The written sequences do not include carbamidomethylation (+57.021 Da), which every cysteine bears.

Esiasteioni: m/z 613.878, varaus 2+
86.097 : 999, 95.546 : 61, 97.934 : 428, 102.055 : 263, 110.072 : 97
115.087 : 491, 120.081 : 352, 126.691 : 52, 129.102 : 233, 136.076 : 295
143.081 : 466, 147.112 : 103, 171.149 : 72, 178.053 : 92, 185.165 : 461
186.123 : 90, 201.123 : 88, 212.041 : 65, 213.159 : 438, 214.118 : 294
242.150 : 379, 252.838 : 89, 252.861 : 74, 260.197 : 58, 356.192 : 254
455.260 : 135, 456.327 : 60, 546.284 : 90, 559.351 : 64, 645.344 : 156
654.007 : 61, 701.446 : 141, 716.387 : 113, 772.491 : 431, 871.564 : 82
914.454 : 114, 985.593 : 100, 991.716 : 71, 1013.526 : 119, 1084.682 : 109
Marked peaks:
mz,ion
147.112,y1 +K
260.197,y2 +L
701.446,y7
772.491,y8 +A
871.564,y9 +V
985.593,y10 +N
1084.682,y11 +V
143.081,b1 +[Carbamyl]-V
242.150,b2 +V
356.192,b3 +N
455.260,b4 +V
129.102,y1-H2O
115.087,a1
186.123,int. VN-CO
201.123,int. SL
214.118,int. VN
86.097,L/I immonium
Candidate: [Carbamyl]-VVNVASLAGLLK [highly likely]
Chemical formula: C55H99N15O16; Calculated monoisotopic mass: 1225.7394 Da; Intensity explained: 55%; Cleavages seen: 7 of 11; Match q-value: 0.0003; Order taken from the database: S6-L10

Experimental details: The sample is from Nematostella vectensis. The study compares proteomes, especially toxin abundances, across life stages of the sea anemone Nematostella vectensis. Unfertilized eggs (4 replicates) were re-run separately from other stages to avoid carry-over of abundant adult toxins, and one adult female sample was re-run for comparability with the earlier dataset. Eggs dejellied with cysteine; lysis in 8 M urea/ammonium bicarbonate, DTT/iodoacetamide, trypsin digestion, C18 StageTip desalting; nanoUHPLC 180-min gradient on 50 cm PepMap C18, Q Exactive Plus, data-dependent top-15 HCD. Proteins were digested with trypsin. The experiment used HCD for fragmentation.